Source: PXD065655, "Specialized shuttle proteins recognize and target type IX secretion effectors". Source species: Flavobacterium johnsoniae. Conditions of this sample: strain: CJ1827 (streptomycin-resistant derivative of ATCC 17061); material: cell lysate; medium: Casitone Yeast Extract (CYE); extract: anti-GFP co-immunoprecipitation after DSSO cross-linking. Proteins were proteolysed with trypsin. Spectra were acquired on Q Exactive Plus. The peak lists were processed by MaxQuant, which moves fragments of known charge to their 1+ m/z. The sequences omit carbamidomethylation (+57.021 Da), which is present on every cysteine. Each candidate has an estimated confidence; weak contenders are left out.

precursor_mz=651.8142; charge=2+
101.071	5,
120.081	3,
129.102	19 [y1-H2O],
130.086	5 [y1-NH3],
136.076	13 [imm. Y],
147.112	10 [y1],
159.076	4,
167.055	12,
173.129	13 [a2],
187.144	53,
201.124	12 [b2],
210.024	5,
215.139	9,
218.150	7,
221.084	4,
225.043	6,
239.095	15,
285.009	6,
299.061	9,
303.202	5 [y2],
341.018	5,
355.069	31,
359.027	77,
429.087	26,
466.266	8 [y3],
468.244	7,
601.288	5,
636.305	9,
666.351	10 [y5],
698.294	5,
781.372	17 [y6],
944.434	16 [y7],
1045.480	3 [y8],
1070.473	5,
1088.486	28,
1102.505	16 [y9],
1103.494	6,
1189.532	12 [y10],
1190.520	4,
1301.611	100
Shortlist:
  LSGTYDAEYK(fo)K (confidence 0.90)
Mods: formylation on K10
Precursor mass error: -0.1 ppm
Explained intensity: 26%
Bonds covered: 9 of 10
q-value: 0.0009
Observed mass: 1301.614 Da